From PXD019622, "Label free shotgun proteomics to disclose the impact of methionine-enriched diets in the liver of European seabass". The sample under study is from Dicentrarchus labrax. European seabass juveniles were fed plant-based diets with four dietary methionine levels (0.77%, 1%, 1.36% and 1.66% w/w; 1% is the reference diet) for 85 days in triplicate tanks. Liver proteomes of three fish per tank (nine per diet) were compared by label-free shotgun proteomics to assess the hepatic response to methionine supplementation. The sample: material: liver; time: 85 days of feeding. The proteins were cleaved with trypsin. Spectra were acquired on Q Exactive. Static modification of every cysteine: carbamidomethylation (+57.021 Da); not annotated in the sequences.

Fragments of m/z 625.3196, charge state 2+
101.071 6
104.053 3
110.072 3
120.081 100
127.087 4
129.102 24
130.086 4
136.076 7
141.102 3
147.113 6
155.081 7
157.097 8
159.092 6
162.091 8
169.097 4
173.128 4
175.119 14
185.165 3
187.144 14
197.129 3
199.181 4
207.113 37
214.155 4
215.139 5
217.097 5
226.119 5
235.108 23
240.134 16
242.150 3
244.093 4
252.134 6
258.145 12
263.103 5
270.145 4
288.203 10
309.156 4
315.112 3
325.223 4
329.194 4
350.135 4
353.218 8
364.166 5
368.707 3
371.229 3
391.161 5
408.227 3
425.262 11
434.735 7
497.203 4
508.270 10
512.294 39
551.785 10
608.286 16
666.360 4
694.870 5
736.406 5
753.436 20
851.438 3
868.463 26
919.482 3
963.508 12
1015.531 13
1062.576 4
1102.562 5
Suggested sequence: FSFDQLSHLR, 0.99
PTMs: none
Elemental formula: C57H84N16O16
Monoisotopic mass: 1248.6251 Da
Share of listed intensity explained: 62%
Bonds covered: 8 of 9
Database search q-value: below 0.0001
Taxon: Dicentrarchus labrax
Precursor neutral mass: 1248.625 Da
Order not shown by the fragments: Q5-L6
Fragment ions:
| m/z | ion |
|---|---|
| 101.071 | imm Q |
| 110.072 | imm H |
| 120.081 | imm F |
| 175.119 | y1 |
| 207.113 | a2 |
| 214.155 | int(QL-CO) |
| 217.097 | b2-H2O |
| 235.108 | b2 |
| 242.150 | int(QL) |
| 244.093 | int(DQ) |
| 263.103 | int(FD) |
| 288.203 | y2 |
| 350.135 | int(SFD) |
| 364.166 | b3-H2O |
| 368.707 | y6-NH3++ |
| 391.161 | int(FDQ) |
| 425.262 | y3 |
| 434.735 | y7++ |
| 497.203 | b4 |
| 508.270 | y8++ |
| 512.294 | y4 |
| 551.785 | y9++ |
| 736.406 | y6-NH3 |
| 753.436 | y6 |
| 851.438 | y7-NH3 |
| 868.463 | y7 |
| 1015.531 | y8 |
| 1102.562 | y9 |